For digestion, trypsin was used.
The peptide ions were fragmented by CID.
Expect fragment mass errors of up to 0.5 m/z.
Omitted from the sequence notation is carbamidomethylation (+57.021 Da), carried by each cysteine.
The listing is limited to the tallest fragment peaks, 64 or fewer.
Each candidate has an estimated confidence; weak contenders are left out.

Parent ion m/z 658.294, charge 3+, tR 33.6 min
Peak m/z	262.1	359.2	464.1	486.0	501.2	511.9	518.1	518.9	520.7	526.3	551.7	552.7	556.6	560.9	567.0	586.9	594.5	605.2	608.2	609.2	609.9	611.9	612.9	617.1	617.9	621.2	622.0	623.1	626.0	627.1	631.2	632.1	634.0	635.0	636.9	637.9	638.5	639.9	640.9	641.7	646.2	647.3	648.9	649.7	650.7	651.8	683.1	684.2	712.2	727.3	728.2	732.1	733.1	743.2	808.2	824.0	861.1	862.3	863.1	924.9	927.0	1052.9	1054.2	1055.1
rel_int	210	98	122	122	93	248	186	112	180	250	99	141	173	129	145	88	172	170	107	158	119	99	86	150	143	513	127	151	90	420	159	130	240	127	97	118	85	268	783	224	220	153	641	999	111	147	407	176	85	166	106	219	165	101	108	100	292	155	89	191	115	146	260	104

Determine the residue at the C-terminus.
Arginine, symbol R.

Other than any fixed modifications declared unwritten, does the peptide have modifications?
No, none to report.

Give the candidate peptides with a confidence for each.
SLHDVCQSGQEDEEALR
How sure: secure, 99%
Could also be: nothing close

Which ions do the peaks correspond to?
y3 = 359.2, b6 = 712.2, b11++ = 621.2, b13++ = 743.2

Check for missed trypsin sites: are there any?
Count: 0.

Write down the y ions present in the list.
y3.

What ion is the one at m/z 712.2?
m/z: 712.2 | Ion: b6 | Description: the first 6 residues (SLHDVC), charge 1+